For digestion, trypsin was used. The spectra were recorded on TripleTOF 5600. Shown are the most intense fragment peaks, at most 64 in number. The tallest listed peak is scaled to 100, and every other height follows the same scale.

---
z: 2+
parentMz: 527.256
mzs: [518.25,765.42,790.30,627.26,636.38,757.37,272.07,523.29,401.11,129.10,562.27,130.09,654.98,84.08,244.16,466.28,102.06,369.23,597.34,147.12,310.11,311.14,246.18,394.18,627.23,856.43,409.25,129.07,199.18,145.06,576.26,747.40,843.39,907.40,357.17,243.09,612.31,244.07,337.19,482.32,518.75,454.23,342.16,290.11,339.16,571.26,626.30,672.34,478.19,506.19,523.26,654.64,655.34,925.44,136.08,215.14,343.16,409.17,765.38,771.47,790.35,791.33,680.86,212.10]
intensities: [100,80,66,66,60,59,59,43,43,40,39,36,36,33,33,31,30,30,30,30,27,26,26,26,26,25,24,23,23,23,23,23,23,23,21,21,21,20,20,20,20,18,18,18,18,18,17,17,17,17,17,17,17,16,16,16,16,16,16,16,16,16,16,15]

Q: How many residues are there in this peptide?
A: A total of 8 residues.

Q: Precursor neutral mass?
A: It is 1052.497 Da, since (m/z − 1.00728) × 2 gives that value.

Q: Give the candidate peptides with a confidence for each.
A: {"QC[Carbamidomethyl]EINYVK": "99%"}

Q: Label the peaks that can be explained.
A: 102.06 -> imm(E) | 129.10 -> y1-H2O | 130.09 -> y1-NH3 | 136.08 -> imm(Y) | 246.18 -> y2 | 272.07 -> b2-NH3 | 401.11 -> b3-NH3 | 409.25 -> y3 | 454.23 -> y7-H2O(2+) | 518.25 -> prec-H2O(2+) | 518.75 -> prec-NH3(2+) | 523.29 -> y4 | 627.26 -> b5-H2O | 636.38 -> y5 | 747.40 -> y6-H2O | 765.42 -> y6 | 907.40 -> b7 | 925.44 -> y7

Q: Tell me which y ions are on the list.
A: y2, y3, y4, y5, y6 and y7.

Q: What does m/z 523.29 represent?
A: The annotation at m/z 523.29 is y4, which stands for the last 4 residues (NYVK), charge 1+.

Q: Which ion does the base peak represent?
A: The ion prec-H2O(2+) accounts for m/z 518.25: the whole peptide after loss of water.

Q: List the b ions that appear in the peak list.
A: b7.